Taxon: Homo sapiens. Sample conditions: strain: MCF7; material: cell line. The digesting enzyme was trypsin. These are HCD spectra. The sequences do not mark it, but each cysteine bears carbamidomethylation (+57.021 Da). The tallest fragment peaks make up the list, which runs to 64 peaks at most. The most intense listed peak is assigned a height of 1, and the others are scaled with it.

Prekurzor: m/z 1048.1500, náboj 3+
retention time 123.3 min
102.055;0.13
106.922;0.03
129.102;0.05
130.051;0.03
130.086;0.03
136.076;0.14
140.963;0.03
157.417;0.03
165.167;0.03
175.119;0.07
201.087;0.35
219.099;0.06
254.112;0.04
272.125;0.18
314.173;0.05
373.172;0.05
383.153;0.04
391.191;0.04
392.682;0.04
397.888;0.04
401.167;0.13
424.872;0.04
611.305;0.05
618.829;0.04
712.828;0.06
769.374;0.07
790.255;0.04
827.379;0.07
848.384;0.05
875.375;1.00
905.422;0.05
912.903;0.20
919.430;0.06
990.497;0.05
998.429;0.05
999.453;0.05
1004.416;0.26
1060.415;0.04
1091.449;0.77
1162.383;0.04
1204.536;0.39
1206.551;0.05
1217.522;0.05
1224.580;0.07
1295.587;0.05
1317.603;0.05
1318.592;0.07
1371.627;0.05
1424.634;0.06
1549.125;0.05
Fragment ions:
  102.055 a1+
  175.119 y1+
  201.087 b2+
  254.112 b3-H2O+
  272.125 b3+
  314.173 internal AEL
  373.172 a4+
  383.153 b4-H2O+
  391.191 y3+
  401.167 b4+
  611.305 b6+
  712.828 b13++
  827.379 b8+
  848.384 b16++
  875.375 y7+
  912.903 b17++
  1004.416 y8+
  1091.449 y9+
  1204.536 y10+
  1317.603 y11+
Peptide candidates:
1. EAAEPLSEPKEDQEAAELLSEPEEESER at M+1 90%
Formula: C130H205N33O57
Monoisotopic mass: 3140.4157 Da
Backbone bonds with an ion: 14 of 27
Order not shown by the fragments: E1-A2, P5-L6, S7-E8, P9-Q13, E14-A16, P22-E25, S26-E27